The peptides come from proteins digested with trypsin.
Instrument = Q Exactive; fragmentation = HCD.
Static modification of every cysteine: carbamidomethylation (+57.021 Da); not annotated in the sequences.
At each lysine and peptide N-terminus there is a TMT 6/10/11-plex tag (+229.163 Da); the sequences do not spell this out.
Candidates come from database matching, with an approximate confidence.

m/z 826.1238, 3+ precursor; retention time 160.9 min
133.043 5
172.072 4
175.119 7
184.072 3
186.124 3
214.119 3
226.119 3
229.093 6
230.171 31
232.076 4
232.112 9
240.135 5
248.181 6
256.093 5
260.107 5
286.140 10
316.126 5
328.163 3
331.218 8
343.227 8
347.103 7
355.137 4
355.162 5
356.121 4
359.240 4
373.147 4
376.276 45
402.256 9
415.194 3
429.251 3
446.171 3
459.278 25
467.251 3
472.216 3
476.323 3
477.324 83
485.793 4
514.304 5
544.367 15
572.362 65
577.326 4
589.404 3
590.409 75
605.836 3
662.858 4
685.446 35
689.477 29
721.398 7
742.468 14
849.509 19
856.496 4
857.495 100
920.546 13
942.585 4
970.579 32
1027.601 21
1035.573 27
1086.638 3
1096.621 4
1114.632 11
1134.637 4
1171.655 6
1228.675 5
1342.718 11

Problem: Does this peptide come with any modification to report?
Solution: The answer is no.

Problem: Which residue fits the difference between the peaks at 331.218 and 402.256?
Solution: A residue mass of 71.037, that of alanine (A), matches the observed gap of 71.038.

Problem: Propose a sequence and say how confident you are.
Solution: TAGILGDLGSGGNVDACVITK
Conf.: confident, 99%

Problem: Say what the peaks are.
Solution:
857.495 → b7
477.324 → y2
590.409 → y3
572.362 → b4
376.276 → y1
685.446 → b5
970.579 → b8
230.171 → intact tag
689.477 → y4
1035.573 → y7
459.278 → b3
1027.601 → b9
849.509 → y5
544.367 → a4
742.468 → b6
920.546 → y6
1342.718 → b13
1114.632 → b10
286.140 → int(LGD)
402.256 → b2
232.112 → int(CV-CO)
331.218 → b1
347.103 → int(DAC)
1171.655 → b11
229.093 → int(GGN)
1228.675 → b12
133.043 → imm(C(cam))
316.126 → int(SGGN)
260.107 → int(CV)
172.072 → int(GN)
232.076 → int(AC)
1096.621 → b10-H2O
942.585 → a8
1134.637 → y8
1086.638 → a10
328.163 → int(GGNV)
186.124 → int(NV-CO)
446.171 → int(VDAC)
214.119 → int(NV)